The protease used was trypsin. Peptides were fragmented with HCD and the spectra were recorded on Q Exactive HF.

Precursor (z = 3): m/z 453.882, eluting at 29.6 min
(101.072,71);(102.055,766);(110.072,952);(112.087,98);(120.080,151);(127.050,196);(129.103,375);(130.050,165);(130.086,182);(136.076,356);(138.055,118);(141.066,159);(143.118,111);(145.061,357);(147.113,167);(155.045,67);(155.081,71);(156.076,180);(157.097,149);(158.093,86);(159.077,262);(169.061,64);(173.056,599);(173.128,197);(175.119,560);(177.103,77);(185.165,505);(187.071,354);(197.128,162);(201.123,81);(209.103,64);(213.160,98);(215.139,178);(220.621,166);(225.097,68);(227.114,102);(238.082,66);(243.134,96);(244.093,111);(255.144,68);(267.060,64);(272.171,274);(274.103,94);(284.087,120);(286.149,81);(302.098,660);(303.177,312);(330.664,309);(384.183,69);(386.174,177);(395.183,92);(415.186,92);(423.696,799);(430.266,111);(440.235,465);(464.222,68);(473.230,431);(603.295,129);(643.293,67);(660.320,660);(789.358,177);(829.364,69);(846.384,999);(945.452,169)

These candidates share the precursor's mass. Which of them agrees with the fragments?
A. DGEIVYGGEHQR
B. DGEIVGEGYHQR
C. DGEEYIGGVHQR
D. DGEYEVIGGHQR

Option B. Tally of matched b and y ions: 11 for A, 16 for B, 6 for C and 6 for D.

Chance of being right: 0.99
Annotated peaks:
  101.072 Imm-Q
  102.055 Imm-E
  110.072 Imm-H
  112.087 Imm-R-NH3
  129.103 int VG-CO
  136.076 Imm-Y
  145.061 a2
  155.045 b2-H2O
  157.097 int VG
  158.093 y1-NH3
  159.077 int GE-CO
  169.061 int GE-H2O
  173.056 b2
  175.119 y1
  185.165 int IV-CO
  187.071 int GE
  213.160 int IV
  215.139 int EI-CO
  220.621 y3++
  243.134 int EI
  244.093 int GEG
  274.103 a3
  284.087 b3-H2O
  286.149 y2-NH3
  302.098 b3
  303.177 y2
  330.664 y5++
  395.183 y6++
  415.186 b4
  423.696 y7++
  440.235 y3
  464.222 y8-H2O++
  473.230 y8++
  603.295 y4
  643.293 y5-NH3
  660.320 y5
  789.358 y6
  829.364 y7-NH3
  846.384 y7
  945.452 y8